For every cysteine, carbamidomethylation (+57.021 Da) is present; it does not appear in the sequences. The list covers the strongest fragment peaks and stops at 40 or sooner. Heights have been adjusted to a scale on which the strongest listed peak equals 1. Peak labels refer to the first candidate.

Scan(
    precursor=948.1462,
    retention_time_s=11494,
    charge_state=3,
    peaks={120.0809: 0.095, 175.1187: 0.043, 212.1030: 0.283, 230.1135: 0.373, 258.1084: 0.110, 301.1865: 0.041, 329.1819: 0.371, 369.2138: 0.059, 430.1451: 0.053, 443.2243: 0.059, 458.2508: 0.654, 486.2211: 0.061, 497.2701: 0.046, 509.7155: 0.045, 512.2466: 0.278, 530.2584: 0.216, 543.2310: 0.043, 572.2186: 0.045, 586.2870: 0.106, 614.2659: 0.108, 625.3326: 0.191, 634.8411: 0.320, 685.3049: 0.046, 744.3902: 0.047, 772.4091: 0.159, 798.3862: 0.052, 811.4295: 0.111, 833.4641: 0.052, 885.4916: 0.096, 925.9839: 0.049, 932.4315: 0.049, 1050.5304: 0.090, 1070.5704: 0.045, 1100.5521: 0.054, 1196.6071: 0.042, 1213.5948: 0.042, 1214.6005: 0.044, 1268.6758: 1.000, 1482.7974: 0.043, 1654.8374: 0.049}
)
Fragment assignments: y1 at 175.1187, b2-H2O at 212.1030, b2 at 230.1135, a3 at 301.1865, b3 at 329.1819, int(LPTG) at 369.2138, b4 at 443.2243, y3 at 458.2508, int(PTGQL) at 497.2701, b5-H2O at 512.2466, b5 at 530.2584, b6-H2O at 625.3326, y11++ at 634.8411, b7 at 744.3902, y6 at 772.4091, y7 at 885.4916, y9 at 1070.5704, y21++ at 1100.5521, y11 at 1268.6758, y13 at 1482.7974
ID: [+43.0058]-SVVNSITGSSNVGDTLPTGQLSNIPWR (0.99)
Modifications: carbamylation on the N-terminus; Bonds covered: 13 of 26; Order not shown by the fragments: S1-V2, G8-D14, T15-L16, P17-T18, G19-Q20, S22-I24, P25-W26

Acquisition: Sample species: Homo sapiens. Experimental condition: material: cells; strain: 143B.TK- and its rho0 derivative (mixed); method: SILAC labelling, Q Exactive; silac mix: rho0 cells versus parental 143B.TK- cells. The sample was digested using trypsin. The fragmentation method was HCD.